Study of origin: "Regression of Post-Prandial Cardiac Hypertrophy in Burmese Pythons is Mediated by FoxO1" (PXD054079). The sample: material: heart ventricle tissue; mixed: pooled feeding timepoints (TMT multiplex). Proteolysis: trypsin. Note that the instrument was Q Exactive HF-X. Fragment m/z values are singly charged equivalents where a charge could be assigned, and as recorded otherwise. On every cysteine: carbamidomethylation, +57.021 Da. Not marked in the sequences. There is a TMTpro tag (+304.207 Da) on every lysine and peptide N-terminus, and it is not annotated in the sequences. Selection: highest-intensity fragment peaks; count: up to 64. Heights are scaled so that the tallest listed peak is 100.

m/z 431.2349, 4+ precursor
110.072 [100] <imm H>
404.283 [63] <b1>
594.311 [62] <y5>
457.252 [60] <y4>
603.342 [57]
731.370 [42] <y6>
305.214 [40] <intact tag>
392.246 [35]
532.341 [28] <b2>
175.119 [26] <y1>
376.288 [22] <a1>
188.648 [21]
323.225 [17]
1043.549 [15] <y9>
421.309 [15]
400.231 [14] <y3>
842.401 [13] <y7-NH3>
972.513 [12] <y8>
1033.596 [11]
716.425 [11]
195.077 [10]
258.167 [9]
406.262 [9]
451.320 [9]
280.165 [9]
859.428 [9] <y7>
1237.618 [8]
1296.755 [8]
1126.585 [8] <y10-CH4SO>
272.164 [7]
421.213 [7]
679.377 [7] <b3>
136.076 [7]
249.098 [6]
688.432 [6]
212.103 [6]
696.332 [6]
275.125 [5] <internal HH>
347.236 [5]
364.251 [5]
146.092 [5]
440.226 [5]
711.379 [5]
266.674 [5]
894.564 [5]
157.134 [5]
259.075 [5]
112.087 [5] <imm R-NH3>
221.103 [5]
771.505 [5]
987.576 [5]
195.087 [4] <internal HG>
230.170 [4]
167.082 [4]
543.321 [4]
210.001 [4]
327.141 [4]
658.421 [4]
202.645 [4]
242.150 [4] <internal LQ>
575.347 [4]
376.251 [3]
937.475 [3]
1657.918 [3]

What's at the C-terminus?
Arginine (R).

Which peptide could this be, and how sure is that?
VQM[Oxidation]ALQHHGPQR (99%)

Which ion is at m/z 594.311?
m/z 594.311 is labelled y5, which refers to the last 5 residues (HGPQR), charge 1+.

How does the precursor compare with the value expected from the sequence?
Calculation gives m/z 431.2352, hence an error of -0.6 ppm.